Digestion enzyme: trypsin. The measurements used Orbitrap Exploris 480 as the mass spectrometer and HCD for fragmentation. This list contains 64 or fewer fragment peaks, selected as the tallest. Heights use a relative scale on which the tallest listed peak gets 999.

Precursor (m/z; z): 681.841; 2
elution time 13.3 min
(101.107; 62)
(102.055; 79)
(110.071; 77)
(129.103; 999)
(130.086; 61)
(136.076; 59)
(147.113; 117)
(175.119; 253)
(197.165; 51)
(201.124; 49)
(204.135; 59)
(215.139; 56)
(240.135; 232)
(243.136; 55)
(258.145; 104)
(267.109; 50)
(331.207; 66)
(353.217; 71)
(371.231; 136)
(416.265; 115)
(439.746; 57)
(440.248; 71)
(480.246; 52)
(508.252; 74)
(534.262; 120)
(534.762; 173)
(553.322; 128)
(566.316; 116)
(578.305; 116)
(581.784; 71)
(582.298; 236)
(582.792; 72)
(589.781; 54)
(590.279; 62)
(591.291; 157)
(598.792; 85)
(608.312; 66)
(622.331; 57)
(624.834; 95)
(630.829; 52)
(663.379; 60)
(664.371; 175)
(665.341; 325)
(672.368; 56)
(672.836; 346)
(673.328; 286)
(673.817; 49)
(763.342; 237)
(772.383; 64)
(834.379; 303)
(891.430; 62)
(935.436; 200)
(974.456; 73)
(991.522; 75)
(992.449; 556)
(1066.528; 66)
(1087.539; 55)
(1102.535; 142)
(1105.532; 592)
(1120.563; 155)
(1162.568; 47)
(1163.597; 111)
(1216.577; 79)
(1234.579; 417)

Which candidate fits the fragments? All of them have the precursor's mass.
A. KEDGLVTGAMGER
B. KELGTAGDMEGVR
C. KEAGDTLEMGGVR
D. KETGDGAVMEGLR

The peptide is KELGTAGDMEGVR (B). How many b and y ions match? 4 for A, 12 for B, 5 for C and 4 for D.

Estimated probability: 0.99
Assigned peaks: 101.107 a1, 102.055 immonium E, 175.119 y1, 215.139 int. EL-CO, 240.135 b2-H2O, 243.136 int. EL, 258.145 b2, 331.207 y3, 353.217 b3-H2O, 371.231 b3, 591.291 y5, 672.836 precursor-H2O++, 673.328 precursor-NH3++, 763.342 y7, 772.383 b8, 834.379 y8, 935.436 y9, 992.449 y10, 1087.539 y11-H2O, 1105.532 y11, 1216.577 y12-H2O, 1234.579 y12